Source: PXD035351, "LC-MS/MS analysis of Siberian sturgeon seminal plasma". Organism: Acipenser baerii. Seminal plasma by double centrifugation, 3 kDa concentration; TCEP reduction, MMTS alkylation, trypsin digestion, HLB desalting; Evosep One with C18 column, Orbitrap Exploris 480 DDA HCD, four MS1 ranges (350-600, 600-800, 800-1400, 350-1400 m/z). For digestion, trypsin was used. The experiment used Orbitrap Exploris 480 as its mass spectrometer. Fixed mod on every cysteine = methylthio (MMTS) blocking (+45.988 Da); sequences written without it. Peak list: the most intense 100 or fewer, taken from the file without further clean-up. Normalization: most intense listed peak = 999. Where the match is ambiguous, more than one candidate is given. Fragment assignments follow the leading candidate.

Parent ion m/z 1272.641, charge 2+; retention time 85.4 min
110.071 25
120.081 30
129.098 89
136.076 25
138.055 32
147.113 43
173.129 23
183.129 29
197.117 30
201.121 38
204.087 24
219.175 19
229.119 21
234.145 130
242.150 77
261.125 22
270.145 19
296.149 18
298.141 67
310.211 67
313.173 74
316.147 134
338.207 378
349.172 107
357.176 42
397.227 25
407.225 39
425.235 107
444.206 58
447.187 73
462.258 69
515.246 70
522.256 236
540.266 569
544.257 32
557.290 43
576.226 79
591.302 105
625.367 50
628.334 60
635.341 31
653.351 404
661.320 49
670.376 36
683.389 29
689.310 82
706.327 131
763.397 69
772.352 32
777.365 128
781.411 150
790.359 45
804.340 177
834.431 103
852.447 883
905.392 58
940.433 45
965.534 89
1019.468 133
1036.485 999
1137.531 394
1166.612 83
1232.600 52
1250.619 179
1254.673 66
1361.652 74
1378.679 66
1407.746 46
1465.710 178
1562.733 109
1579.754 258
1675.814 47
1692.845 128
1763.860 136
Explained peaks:
147.113: y1
234.145: y2
1036.485: y9
1137.531: y10
1250.619: y11
1378.679: y12
1465.710: y13
1579.754: y14
1692.845: y15
1763.860: y16
338.207: b3
425.235: b4
540.266: b5
653.351: b6
781.411: b7
852.447: b8
965.534: b9
1166.612: b11
1407.746: b13
1019.468: y9-NH3
1232.600: y11-H2O
1361.652: y12-NH3
1562.733: y14-NH3
1675.814: y15-NH3
407.225: b4-H2O
522.256: b5-H2O
635.341: b6-H2O
763.397: b7-H2O
834.431: b8-H2O
310.211: a3
173.129: int. LS-CO
201.121: int. LS
229.119: int. DL
242.150: int. LQ
261.125: int. PY
298.141: int. LSD-H2O
316.147: int. LSD
357.176: int. DLQ
444.206: int. SDLQ
447.187: int. PYAD
576.226: int. PYADE
689.310: int. PYADEL
136.076: immonium Y
Plausible peptides:
- (pyro)-QLLSDLQALNSQLTPYADELNSK	very strong, 99%
Calculated mass: 2543.2755 Da; Explained intensity: 80%; Bonds covered: 14 of 22; From protein: Apolipoprotein A-IV (apoeb, A0AAD8CTK5); Position in protein: 106-128; Residues whose order the peaks leave open: Q1-L3, P15-N21